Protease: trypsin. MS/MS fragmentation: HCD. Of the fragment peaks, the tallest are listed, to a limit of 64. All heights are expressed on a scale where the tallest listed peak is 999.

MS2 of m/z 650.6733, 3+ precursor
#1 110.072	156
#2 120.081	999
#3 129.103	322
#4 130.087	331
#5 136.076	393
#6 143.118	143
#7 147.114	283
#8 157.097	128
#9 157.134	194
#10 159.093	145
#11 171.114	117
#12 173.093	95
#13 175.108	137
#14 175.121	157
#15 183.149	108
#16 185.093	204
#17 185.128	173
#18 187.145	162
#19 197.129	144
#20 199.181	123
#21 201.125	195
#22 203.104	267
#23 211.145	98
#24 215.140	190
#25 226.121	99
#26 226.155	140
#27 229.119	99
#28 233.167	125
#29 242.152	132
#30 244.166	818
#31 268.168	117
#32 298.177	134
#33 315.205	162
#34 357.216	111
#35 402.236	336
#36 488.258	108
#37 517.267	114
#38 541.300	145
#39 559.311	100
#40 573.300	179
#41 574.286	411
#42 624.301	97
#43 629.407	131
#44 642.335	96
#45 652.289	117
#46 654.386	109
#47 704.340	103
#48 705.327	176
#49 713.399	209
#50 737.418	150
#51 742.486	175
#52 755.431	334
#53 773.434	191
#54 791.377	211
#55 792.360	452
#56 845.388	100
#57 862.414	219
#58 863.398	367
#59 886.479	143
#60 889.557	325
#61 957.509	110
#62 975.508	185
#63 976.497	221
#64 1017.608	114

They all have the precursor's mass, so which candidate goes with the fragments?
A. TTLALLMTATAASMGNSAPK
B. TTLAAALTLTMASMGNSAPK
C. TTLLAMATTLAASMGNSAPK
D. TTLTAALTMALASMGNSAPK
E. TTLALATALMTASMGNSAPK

Answer: D
Matched b and y ion counts: 9 for A, 9 for B, 10 for C, 13 for D and 9 for E.

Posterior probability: 99%
Annotation: y1 at 147.11 | y2 at 244.17 | y3 at 315.21 | y4 at 402.24 | y6 at 573.30 | y7 at 704.34 | y8 at 791.38 | y9 at 862.41 | y10 2+ at 488.26 | b2 at 203.10 | b6 at 559.31 | b8 at 773.43 | b10 at 975.51 | y1-H2O at 129.10 | y1-NH3 at 130.09 | y2-H2O at 226.16 | y9-NH3 at 845.39 | b2-H2O at 185.09 | b3-H2O at 298.18 | b6-H2O at 541.30 | b7-H2O at 654.39 | b8-H2O at 755.43 | b9-H2O at 886.48 | b10-H2O at 957.51 | a2 at 175.11 | internal-LTAA at 357.22